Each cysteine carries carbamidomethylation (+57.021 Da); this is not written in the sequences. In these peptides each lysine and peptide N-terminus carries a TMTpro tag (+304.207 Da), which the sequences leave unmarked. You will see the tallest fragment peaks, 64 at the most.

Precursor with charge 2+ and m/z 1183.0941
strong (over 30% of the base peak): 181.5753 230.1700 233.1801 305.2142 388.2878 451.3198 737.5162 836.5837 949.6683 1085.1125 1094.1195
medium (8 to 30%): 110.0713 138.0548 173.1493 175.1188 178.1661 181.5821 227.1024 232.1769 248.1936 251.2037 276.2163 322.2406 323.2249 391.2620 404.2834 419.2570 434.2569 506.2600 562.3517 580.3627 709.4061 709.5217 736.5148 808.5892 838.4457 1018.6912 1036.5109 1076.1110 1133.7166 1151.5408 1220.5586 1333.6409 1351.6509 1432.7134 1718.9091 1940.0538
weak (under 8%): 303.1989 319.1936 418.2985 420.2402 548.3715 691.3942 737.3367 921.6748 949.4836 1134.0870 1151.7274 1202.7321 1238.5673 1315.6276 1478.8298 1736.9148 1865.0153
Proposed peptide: KVLS[+79.9663]DS[+79.9663]EEEEK
Confidence: 99%
Alternative assignments: none
Chemical formula: C77[13C]21H166N16[15N]6O39P2
Calculated mass: 2364.1684 Da
Error: +2.2 ppm
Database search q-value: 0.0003
Organism: Mus musculus
Neutral mass: 2364.174 Da
Interpreted peaks: 305.2142: tag ion | 737.5162: b1 | 451.3198: y1 | 836.5837: b2 | 949.6683: b3 | 1133.7166: b5-98 | 580.3627: y2 | 709.4061: y3 | 709.5217: a1 | 1036.5109: y6-98 | 808.5892: a2 | 1018.6912: b4-98 | 838.4457: y4 | 562.3517: y2-18 | 1151.5408: y7-98 | 949.4836: y5-18 | 691.3942: y3-18 | 921.6748: a3

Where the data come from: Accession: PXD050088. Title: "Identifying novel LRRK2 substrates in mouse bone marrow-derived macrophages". The sample originates from Mus musculus. Recorded for this sample: material: bone marrow-derived macrophages. The digestion used trypsin. Measured on Orbitrap Eclipse (HCD).